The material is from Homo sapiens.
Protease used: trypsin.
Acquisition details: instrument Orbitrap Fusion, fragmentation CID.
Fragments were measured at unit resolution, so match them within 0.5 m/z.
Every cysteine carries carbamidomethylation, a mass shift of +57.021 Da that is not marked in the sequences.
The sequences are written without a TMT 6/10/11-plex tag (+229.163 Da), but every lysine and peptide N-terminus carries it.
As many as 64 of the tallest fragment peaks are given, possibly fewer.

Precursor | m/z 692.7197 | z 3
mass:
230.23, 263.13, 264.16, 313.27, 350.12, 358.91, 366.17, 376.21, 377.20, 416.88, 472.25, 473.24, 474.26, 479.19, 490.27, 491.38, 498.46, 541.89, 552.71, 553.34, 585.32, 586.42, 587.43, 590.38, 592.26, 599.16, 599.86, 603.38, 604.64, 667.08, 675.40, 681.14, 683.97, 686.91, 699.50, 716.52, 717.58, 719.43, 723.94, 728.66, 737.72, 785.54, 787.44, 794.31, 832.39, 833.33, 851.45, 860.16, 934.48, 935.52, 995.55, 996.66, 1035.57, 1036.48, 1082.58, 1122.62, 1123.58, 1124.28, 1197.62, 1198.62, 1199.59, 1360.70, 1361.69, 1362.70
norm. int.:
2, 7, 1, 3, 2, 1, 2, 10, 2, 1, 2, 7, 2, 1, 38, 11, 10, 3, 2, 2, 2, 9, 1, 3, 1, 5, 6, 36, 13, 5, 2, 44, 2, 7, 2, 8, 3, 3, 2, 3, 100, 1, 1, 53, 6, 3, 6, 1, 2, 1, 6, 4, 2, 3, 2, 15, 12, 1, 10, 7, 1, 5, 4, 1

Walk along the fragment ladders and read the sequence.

The neutral mass of the precursor (m/z 692.7197, 3+) is 2075.137 Da.

y ladder from the C-terminus, baseline water + proton = 19.018:
y1 376.21: +357.19 = K(+229.16)
y2 490.27: +114.06 = N
y3 603.38: +113.11 = L/I
y4 716.52: +113.14 = L/I
Going from the last y ion to the whole peptide (MH+): 1359.62 = a gap (residues unknown)

The b ions, taken from the N-terminus, build up from a proton (1.007):
b? 719.43: +718.42 = a gap (residues unknown)
b? 832.39: +112.96 = L/I
b? 995.55: +163.16 = Y
b? 1082.58: +87.03 = S
b? 1197.62: +115.04 = D
b? 1360.70: +163.08 = Y

Result: {718.42}LYSDYLLNK, incomplete where a mass is shown. Each L may be isoleucine.

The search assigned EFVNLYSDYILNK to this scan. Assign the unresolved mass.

718.42 = (tmt)-EFVN (calculated 718.385)
The peptide's calculated mass is 2075.134 Da.

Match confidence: almost certain
Interpreted peaks:
  376.21 y1
  490.27 y2
  603.38 y3
  716.52 y4
  719.43 b4
  832.39 b5
  995.55 b6
  498.46 b6^2
  1082.58 b7
  1197.62 b8
  1360.70 b9
  681.14 b9^2
  737.72 b10^2
  794.31 b11^2
  473.24 y2-NH3
  585.32 y3-H2O
  586.42 y3-NH3
  699.50 y4-NH3
  590.38 b8-H2O^2
  686.91 prec-H2O^3
  377.20 y1 iso1
  474.26 y2-NH3 iso1
  491.38 y2 iso1
  587.43 y3-NH3 iso1
  717.58 y4 iso1
  833.33 b5 iso1
  996.66 b6 iso1
  1198.62 b8 iso1
  1361.69 b9 iso1